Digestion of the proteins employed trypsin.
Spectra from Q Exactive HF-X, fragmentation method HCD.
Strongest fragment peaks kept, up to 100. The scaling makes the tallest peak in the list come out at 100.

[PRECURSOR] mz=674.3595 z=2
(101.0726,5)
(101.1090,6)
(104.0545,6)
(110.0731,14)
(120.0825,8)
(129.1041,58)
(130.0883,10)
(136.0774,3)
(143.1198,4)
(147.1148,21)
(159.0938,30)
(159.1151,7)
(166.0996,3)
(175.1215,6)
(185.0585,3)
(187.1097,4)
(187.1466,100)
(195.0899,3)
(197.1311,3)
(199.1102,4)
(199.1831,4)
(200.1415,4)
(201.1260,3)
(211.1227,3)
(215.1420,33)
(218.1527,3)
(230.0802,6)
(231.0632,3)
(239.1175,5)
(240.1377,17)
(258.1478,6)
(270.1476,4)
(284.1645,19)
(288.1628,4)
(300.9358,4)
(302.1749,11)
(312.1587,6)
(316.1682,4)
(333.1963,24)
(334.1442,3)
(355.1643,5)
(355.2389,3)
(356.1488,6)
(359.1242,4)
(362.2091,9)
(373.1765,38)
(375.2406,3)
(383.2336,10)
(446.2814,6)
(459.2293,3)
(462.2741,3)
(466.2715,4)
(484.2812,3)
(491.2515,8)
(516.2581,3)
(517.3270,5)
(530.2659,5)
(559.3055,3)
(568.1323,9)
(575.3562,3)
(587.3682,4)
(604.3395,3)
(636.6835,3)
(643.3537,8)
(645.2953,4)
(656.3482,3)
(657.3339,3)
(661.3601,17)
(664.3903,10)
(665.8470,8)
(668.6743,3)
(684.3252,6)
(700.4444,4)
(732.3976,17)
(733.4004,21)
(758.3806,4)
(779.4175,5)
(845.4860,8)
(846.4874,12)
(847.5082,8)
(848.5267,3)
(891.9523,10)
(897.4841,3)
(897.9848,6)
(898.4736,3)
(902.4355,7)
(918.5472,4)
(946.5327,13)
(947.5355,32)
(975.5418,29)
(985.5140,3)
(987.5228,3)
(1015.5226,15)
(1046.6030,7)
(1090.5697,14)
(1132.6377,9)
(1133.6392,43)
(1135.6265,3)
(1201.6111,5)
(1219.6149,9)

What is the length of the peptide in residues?
11 residues.

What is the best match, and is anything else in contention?
  KEDPVDFALWK, probability 0.99

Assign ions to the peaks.
129.10 (y1-H2O), 373.18 (b3), 159.09 (Imm-W), 975.54 (y8), 333.20 (y2), 147.11 (y1), 240.14 (b2-H2O), 1015.52 (b9), 1090.57 (y9), 130.09 (y1-NH3), 664.39 (y5), 1219.61 (y10), 665.85 (p-NH3++), 120.08 (Imm-F), 643.35 (internal PVDFAL), 902.44 (b8), 356.15 (b3-NH3), 258.15 (b2), 684.33 (b6), 101.11 (a1), 312.16 (internal DPV), 446.28 (y3), 779.42 (y6), 530.27 (internal PVDFA), 1201.61 (b10), 355.16 (b3-H2O), 316.17 (y2-NH3), 459.23 (internal PVDF), 987.52 (a9), 334.14 (internal DFA)
Probably mixed in: TISVTLAGIEGSAK (2+, m/z 673.89): 215.14 (b2), 218.15 (y2), 302.17 (b3), 362.21 (y4), 491.25 (y5), 604.34 (y6), 661.36 (y7), 732.40 (y8), 845.49 (y9), 946.53 (y10), 1132.64 (y12)